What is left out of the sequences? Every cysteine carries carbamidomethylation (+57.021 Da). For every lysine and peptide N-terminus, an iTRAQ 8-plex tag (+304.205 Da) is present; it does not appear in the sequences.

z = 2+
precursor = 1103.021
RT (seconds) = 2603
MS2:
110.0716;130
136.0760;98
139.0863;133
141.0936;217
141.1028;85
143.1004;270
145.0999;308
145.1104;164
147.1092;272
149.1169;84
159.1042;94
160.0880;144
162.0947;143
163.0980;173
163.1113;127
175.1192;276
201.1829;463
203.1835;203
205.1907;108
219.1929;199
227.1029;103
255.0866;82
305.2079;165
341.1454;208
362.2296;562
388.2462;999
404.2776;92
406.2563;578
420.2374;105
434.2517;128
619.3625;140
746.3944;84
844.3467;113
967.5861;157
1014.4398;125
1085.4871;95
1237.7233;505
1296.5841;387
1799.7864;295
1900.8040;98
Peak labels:
y1 175.1192
y6 844.3467
y9 1085.4871
y11 1296.5841
y15 1799.7864
b1 406.2563
b4 746.3944
internal-PEN 341.1454
Y immonium 136.0760
Likeliest peptide: TPENYPNAGLTMNYCR
Assignment confidence: fairly high, 90%
Monoisotopic mass: 2204.0297 Da
Matched intensity: 24%
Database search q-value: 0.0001
Protein match: Plasminogen (PLG, P00747)
Organism: Homo sapiens

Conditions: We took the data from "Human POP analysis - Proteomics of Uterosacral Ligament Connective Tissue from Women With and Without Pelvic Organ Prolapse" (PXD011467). Sample organism: Homo sapiens. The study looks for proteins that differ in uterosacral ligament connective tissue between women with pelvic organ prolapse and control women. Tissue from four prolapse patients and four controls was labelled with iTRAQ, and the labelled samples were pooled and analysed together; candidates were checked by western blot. Recorded for this sample: material: uterosacral ligament connective tissue. Cleaved with trypsin. These spectra were measured on Q Exactive.